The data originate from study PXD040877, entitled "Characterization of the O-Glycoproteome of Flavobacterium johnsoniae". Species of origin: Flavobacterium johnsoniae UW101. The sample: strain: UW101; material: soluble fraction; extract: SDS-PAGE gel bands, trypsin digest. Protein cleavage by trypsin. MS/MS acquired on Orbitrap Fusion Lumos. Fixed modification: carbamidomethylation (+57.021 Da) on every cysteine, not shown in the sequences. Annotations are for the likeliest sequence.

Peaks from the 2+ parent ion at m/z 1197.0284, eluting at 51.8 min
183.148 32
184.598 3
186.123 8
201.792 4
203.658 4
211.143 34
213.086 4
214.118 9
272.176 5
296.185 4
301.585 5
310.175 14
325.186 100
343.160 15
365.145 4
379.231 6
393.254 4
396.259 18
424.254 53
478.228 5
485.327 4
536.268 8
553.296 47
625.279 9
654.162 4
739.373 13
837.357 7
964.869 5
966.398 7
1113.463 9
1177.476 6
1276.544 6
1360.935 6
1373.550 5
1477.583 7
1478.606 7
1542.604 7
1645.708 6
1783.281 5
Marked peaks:
mz,ion
310.175,y2
625.279,y5
1177.476,y9
211.143,b2
325.186,b3
424.254,b4
553.296,b5
739.373,b6
478.228,y4-H2O
837.357,y7-CH4SO
966.398,y8-CH4SO
1113.463,y9-CH4SO
536.268,b5-NH3
183.148,a2
396.259,a4
186.123,int. NV-CO
214.118,int. NV
343.160,int. NVE
365.145,int. SNY
Putative peptide: [Delta:H(2)C(2)]-ALNVEWISNYFEM[Oxidation]EEADYK
Confidence in the match: 40%
Lower-ranked matches: none